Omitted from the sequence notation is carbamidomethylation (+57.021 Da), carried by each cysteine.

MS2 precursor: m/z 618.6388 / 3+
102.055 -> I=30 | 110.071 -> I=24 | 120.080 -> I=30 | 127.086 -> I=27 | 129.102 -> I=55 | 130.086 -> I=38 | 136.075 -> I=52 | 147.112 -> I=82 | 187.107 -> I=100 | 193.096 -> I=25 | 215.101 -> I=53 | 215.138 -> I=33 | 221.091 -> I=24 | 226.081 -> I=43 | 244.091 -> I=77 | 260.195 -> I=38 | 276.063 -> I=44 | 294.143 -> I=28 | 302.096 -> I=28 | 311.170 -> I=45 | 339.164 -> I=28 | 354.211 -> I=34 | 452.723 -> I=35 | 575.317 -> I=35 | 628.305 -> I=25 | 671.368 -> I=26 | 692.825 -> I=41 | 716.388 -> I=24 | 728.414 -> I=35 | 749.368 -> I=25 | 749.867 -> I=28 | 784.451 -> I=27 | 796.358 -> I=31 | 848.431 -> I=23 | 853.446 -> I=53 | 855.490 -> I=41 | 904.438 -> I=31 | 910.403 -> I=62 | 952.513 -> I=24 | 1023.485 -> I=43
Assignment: ENILDEGMVHNVNELK [99%]
Error: -2.3 ppm
Share of listed intensity explained: 41%
Backbone bonds with an ion: 8 of 15
Neutral mass: 1852.895 Da
Peaks accounted for: 147.112 (y1 +K); 260.195 (y2 +L); 716.388 (y6); 853.446 (y7 +H); 952.513 (y8 +V); 692.825 (y12²⁺); 749.368 (y13²⁺ +L); 244.091 (b2 +EN); 129.102 (y1-H2O); 130.086 (y1-NH3); 226.081 (b2-H2O); 339.164 (b3-H2O); 102.055 (a1); 302.096 (int DEG); 110.071 (imm(H)); 749.867 (y13²⁺ iso1)

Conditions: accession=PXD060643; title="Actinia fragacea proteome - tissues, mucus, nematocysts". Sample organism: Actinia fragacea. Conditions of this sample: extract: SDT buffer protein extract, trypsin digest. Protease used: trypsin. Mass spectrometer: Q Exactive HF. Fragmentation method: HCD.